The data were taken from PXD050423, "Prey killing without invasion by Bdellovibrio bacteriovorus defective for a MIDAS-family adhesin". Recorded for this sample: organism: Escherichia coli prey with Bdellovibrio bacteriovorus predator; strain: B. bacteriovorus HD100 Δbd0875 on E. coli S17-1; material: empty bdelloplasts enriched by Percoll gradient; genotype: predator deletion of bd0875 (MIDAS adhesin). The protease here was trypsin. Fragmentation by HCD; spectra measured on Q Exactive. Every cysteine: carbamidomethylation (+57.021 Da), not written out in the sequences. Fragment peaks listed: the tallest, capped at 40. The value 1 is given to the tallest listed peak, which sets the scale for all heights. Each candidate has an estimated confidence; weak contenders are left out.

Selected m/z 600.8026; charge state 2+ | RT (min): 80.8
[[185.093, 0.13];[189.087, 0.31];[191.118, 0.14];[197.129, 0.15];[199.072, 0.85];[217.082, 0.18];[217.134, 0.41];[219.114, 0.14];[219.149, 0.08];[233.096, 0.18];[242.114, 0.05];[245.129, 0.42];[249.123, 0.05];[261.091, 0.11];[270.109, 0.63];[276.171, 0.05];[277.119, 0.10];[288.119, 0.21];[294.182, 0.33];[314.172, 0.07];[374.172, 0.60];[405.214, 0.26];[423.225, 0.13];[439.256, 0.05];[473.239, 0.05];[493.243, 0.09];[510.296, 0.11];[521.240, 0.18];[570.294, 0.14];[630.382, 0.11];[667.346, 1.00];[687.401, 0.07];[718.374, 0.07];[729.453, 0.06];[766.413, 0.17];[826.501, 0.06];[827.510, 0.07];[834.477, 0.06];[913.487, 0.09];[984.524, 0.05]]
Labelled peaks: y2 294.182; y3 423.225; y4 570.294; y5 667.346; y6 766.413; y7 913.487; y8 984.524; b2 217.082; b3 288.119; y2-H2O 276.171; y3-H2O 405.214; b2-H2O 199.072; b3-H2O 270.109; a2 189.087; internal AF-CO 191.118; internal VP 197.129; internal PF-CO 217.134; internal AF 219.114; internal PF 245.129; internal FE-CO 249.123; internal FE 277.119; internal PFE 374.172; internal VPFE 473.239; internal PFEF 521.240
Match: DTAFVPFEFK
Estimated confidence: 0.99
Precursor error: +3.6 ppm
Share of listed intensity explained: 83%
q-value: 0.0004
Observed mass: 1199.591 Da
Cleavage: one end was not made by the enzyme
Residues the ladder does not order: D1-T2, F9-K10